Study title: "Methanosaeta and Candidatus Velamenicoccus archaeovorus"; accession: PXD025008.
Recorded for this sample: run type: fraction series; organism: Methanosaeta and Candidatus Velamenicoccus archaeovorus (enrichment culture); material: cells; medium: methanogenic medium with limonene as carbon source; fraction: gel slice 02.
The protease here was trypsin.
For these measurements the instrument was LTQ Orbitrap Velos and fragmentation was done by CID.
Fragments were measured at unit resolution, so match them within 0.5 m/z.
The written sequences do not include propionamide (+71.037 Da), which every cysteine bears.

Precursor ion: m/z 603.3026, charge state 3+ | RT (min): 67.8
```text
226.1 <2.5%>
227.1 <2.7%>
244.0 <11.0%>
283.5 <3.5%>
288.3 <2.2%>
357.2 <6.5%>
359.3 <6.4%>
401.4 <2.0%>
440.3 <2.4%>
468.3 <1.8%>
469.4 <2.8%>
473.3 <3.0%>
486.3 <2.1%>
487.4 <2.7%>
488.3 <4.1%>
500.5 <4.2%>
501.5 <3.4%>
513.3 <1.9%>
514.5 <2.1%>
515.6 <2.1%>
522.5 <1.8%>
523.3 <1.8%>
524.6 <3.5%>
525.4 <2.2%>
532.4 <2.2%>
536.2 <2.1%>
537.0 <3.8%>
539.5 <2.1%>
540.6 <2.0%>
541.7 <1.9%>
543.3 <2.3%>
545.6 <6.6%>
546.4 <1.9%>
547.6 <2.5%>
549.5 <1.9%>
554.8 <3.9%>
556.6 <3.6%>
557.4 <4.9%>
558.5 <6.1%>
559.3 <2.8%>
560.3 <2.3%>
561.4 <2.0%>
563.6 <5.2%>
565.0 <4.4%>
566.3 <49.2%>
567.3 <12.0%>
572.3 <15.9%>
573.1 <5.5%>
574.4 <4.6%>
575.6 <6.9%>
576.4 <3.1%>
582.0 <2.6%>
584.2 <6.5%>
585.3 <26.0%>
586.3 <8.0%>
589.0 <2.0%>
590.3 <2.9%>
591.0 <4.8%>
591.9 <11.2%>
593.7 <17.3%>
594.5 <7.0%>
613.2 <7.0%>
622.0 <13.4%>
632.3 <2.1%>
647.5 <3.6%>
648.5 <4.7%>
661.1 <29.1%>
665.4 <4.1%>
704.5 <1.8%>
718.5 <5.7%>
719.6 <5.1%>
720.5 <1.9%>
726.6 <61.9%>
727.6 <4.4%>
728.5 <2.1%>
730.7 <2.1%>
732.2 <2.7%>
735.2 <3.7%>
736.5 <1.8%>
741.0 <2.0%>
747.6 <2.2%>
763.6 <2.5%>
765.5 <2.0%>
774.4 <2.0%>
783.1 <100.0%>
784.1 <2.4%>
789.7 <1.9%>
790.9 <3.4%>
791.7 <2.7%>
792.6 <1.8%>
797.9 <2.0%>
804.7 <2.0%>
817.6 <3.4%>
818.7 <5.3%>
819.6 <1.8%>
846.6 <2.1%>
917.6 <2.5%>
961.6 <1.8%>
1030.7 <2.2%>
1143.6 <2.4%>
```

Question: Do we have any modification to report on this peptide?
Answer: No, there is none to report.

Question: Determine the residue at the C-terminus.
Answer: R (arginine).

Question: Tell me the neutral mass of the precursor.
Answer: In daltons, 1806.886, from (m/z − 1.00728) × 3.

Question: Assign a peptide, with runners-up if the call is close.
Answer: DQLMGLHYNAVPFFR [very high, 99%]

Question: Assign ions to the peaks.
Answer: b2 244.0, b3 357.2, y3 469.4, b4 488.3, y4 566.3, y4 iso1 567.3, b10++ 572.3, b11++ 622.0, y11++ 661.1, y5 665.4, y12++ 726.6, y13++ 783.1, b10 1143.6